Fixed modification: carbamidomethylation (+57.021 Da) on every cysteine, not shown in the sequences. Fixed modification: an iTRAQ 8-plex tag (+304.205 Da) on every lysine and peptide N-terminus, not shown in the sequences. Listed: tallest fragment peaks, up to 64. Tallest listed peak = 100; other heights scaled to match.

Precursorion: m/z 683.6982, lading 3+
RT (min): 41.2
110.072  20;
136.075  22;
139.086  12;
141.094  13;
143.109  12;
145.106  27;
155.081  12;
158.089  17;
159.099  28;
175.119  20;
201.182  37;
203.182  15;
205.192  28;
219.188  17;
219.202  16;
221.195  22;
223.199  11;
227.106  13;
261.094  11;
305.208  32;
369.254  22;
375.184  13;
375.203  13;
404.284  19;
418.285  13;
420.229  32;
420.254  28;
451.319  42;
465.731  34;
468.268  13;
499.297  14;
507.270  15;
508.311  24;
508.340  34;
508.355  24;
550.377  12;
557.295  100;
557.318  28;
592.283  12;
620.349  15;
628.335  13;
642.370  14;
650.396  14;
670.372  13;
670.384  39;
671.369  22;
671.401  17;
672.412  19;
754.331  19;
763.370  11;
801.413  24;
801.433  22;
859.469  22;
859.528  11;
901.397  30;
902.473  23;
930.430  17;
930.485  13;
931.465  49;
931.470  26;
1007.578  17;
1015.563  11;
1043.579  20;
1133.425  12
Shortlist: {"DHIMEIFSTYGK": "99%"}
Modified residues: only the fixed ones
Calculated monoisotopic mass: 2048.0862 Da
Explained intensity: 26%
Backbone bonds with an ion: 8 of 11
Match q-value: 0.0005
Neutral mass: 2048.073 Da
Annotation:
110.072  20 = imm H;
136.075  22 = imm Y;
139.086  12 = ?;
141.094  13 = ?;
143.109  12 = ?;
145.106  27 = ?;
155.081  12 = ?;
158.089  17 = ?;
159.099  28 = ?;
175.119  20 = ?;
201.182  37 = ?;
203.182  15 = ?;
205.192  28 = ?;
219.188  17 = ?;
219.202  16 = ?;
221.195  22 = ?;
223.199  11 = ?;
227.106  13 = ?;
261.094  11 = ?;
305.208  32 = ?;
369.254  22 = ?;
375.184  13 = ?;
375.203  13 = ?;
404.284  19 = ?;
418.285  13 = ?;
420.229  32 = ?;
420.254  28 = ?;
451.319  42 = y1;
465.731  34 = b5(2+);
468.268  13 = ?;
499.297  14 = ?;
507.270  15 = ?;
508.311  24 = ?;
508.340  34 = y2;
508.355  24 = ?;
550.377  12 = ?;
557.295  100 = b2;
557.318  28 = ?;
592.283  12 = ?;
620.349  15 = ?;
628.335  13 = ?;
642.370  14 = ?;
650.396  14 = ?;
670.372  13 = ?;
670.384  39 = b3;
671.369  22 = ?;
671.401  17 = y3;
672.412  19 = ?;
754.331  19 = ?;
763.370  11 = ?;
801.413  24 = ?;
801.433  22 = b4;
859.469  22 = y5;
859.528  11 = ?;
901.397  30 = ?;
902.473  23 = ?;
930.430  17 = ?;
930.485  13 = ?;
931.465  49 = ?;
931.470  26 = ?;
1007.578  17 = ?;
1015.563  11 = ?;
1043.579  20 = ?;
1133.425  12 = ?

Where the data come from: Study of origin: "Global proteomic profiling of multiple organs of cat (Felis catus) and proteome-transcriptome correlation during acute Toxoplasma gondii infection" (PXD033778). Organism of origin: Felis catus. Sample conditions: time: 7 days post-infection. The sample was digested using trypsin. Which instrument? TripleTOF 5600.